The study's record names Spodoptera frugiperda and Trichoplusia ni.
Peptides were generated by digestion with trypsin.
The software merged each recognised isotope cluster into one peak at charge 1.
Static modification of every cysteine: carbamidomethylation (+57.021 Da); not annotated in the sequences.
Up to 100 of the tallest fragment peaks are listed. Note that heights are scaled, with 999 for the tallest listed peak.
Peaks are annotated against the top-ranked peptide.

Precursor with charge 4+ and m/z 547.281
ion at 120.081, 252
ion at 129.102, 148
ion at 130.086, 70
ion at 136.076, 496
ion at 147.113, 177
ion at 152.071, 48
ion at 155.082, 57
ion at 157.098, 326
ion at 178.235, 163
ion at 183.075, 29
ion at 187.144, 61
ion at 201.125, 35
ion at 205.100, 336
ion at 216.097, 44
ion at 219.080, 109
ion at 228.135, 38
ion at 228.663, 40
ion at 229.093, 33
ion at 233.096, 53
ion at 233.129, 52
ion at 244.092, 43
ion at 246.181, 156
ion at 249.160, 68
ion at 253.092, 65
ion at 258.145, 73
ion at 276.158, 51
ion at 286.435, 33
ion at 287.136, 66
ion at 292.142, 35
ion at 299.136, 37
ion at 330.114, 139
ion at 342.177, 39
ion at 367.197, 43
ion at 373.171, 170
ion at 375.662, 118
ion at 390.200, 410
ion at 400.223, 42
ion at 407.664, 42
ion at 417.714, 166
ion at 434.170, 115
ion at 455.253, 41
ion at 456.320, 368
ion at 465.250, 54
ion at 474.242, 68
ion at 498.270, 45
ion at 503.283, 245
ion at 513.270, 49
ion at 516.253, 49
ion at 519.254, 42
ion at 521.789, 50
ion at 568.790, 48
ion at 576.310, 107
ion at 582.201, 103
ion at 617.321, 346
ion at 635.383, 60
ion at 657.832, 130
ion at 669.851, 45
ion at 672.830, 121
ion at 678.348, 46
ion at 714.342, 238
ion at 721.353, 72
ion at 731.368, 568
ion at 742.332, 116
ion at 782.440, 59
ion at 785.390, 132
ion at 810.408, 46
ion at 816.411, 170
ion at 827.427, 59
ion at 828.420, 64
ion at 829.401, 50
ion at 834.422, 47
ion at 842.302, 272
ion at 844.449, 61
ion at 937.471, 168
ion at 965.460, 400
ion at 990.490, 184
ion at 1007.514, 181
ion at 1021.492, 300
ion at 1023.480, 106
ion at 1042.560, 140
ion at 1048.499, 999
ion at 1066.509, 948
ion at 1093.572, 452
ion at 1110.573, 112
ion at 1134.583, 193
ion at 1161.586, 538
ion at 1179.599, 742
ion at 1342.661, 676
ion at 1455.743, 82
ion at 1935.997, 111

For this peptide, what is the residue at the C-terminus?
Lysine, i.e. K.

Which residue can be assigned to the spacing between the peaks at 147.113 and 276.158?
The gap equals 129.045 and corresponds to glutamate (E), which has a residue mass of 129.043.

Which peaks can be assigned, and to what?
y1 (147.11), y2 (276.16), y3 (390.20), y4 (503.28), y5 (617.32), y6 (731.37), y7 (844.45), y8 (1007.51), b2 (233.10), b8 (965.46), b9 (1066.51), b10 (1179.60), b11 (1342.66), b12 (1455.74), b13^2 (785.39), y1-H2O (129.10), y1-NH3 (130.09), y2-H2O (258.15), y3-NH3 (373.17), y6-NH3 (714.34), y7-NH3 (827.43), y8-NH3 (990.49), y16-H2O (1936.00), b3-H2O (330.11), b7-H2O (810.41), b9-H2O (1048.50), b10-H2O (1161.59), a2 (205.10), a8 (937.47), int. NE-CO (216.10), int. IN (228.14), int. NN (229.09), int. NE (244.09), int. INN (342.18), imm. Y (136.08)

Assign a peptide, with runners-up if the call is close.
{"TMDIRPNHTIYINNLNEK": 0.99}

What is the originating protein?
SFRICE_000892 (LOC118272501, A0A2H1V9Y9, Spodoptera frugiperda), residues 2 to 19 (shared; other genes: 1).

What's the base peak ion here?
For m/z 1048.499, the assignment is b9-H2O: the first 9 residues (TMDIRPNHT), charge 1+ after loss of water.

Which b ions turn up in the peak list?
b2, b8, b9, b10, b11, b12 and b13.

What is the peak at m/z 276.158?
m/z 276.158 = y2; the last 2 residues (EK), charge 1+.